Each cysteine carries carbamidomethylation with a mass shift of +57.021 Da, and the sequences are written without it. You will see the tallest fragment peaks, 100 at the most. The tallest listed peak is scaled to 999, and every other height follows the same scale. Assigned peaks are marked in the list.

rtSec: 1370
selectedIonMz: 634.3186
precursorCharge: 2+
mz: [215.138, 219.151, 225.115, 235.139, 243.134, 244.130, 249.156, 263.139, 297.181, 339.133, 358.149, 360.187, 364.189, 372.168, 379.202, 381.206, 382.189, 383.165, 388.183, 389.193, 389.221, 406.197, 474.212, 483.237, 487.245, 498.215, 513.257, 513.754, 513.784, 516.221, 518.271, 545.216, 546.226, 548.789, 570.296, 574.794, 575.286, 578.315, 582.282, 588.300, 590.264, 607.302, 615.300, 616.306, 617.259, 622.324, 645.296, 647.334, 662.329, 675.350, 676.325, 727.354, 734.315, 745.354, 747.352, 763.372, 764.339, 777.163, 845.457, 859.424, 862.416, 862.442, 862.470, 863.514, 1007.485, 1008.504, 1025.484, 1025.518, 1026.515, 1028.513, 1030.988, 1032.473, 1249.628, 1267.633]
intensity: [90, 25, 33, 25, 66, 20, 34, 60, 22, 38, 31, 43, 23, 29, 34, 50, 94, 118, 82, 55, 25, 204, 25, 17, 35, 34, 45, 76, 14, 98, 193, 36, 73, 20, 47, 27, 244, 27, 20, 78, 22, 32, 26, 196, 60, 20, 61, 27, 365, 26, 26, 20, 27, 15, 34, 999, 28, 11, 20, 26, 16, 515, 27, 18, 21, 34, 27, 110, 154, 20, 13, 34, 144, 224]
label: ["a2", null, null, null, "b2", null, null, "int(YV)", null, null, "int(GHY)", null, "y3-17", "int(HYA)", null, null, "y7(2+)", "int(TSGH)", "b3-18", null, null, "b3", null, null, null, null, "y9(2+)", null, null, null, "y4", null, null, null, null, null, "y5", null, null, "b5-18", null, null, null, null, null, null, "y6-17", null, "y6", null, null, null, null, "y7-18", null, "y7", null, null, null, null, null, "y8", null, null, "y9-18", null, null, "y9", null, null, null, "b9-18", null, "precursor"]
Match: ELYVTSGHYAK
Confidence: very strong
Close rivals: none
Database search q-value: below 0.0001; Organism: Flavobacterium johnsoniae; Observed mass: 1266.623 Da

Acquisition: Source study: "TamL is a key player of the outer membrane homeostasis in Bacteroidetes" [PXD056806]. The biological source of the sample is Flavobacterium johnsoniae. Recorded for this sample: medium: CYE medium. Digestion protease: trypsin. Mass spectrometer used: timsTOF Pro.